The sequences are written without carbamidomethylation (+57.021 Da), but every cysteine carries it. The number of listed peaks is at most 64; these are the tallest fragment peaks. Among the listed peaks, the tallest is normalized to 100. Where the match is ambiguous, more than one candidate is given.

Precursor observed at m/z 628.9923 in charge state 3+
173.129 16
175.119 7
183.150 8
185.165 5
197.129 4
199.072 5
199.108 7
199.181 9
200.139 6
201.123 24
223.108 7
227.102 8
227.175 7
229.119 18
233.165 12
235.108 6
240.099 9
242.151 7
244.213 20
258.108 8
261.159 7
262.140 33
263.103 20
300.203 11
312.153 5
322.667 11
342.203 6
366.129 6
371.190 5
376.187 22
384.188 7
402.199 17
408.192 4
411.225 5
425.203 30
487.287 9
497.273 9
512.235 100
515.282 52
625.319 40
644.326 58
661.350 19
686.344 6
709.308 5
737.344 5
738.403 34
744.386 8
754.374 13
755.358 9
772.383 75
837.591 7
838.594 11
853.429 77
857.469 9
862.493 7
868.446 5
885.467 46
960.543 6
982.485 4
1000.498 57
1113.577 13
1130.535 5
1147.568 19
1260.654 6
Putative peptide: KASDIEQLFDLISYDK - 99%
Mods: none
Molecular formula: C85H133N19O29
Monoisotopic mass: 1883.9517 Da
Matched intensity: 85%
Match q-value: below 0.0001
From protein: Aminopeptidase (EHI_008380, C4M0L4)
Residues whose order the peaks leave open: K1-A2, S3-D4, D15-K16
Identified fragments: int(IS-CO) at 173.129 | int(LI-CO) at 199.181 | b(2) at 200.139 | int(IS) at 201.123 | int(LI) at 227.175 | int(DI) at 229.119 | int(LF-CO) at 233.165 | int(FD-CO) at 235.108 | int(EQ-H2O) at 240.099 | int(QL) at 242.151 | int(EQ) at 258.108 | int(LF) at 261.159 | y(2) at 262.140 | int(FD) at 263.103 | b(6)++ at 322.667 | int(DLI) at 342.203 | int(SYD) at 366.129 | int(IEQ) at 371.190 | int(LFD) at 376.187 | b(4)-H2O at 384.188 | b(4) at 402.199 | y(3) at 425.203 | a(5) at 487.287 | b(5)-H2O at 497.273 | y(4) at 512.235 | b(5) at 515.282 | y(5) at 625.319 | b(6) at 644.326 | y(6) at 738.403 | a(7) at 744.386 | b(7)-H2O at 754.374 | b(7)-NH3 at 755.358 | b(7) at 772.383 | y(7) at 853.429 | a(8) at 857.469 | b(8)-NH3 at 868.446 | b(8) at 885.467 | y(8)-H2O at 982.485 | y(8) at 1000.498 | y(9) at 1113.577 | b(10)-NH3 at 1130.535 | b(10) at 1147.568 | b(11) at 1260.654

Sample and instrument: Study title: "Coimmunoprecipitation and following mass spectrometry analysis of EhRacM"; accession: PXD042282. The sample was sourced from Entamoeba histolytica HM-1:IMSS. Sample details: strain: HM-1:IMSS; material: trophozoites; genotype: HA-EhRacM overexpression; treatment: DSP crosslinking; medium: BIS medium; extract: anti-HA co-immunoprecipitation eluate. Proteins were digested with trypsin. The data come from Orbitrap Fusion Lumos.